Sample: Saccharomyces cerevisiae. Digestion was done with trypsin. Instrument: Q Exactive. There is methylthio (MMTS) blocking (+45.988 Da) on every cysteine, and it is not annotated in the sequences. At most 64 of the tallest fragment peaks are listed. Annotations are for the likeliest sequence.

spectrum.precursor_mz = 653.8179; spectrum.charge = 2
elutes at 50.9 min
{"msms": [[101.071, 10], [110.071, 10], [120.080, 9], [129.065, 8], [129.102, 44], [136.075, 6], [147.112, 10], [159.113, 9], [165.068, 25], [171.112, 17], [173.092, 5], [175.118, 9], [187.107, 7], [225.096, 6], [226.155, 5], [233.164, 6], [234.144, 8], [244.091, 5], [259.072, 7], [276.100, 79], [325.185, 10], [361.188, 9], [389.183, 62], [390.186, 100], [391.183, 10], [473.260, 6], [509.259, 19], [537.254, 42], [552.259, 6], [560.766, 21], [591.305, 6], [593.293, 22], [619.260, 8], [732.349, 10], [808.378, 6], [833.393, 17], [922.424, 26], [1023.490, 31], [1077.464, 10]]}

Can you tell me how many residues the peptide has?
12 residues.

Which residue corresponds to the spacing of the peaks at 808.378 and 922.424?
The spacing of 114.046 matches asparagine (N), whose residue mass is 114.043.

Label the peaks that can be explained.
147.112 (y1), 234.144 (y2), 593.293 (y5), 808.378 (y7), 922.424 (y8), 560.766 (y10²⁺), 187.107 (b2), 129.102 (y1-H2O), 552.259 (y10-NH3²⁺), 159.113 (a2), 120.080 (imm. F)

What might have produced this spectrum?
VSPTNTNPDFSK [0.99]

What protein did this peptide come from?
E3 ubiquitin-protein ligase UBR2 (UBR2, Q07963), residues 393 to 404.

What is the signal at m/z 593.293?
The signal at m/z 593.293 corresponds to y5, namely the last 5 residues (PDFSK), charge 1+.

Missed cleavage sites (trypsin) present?
Count: 0.

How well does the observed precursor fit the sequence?
Theoretical m/z = 653.8173, thus error = +0.9 ppm.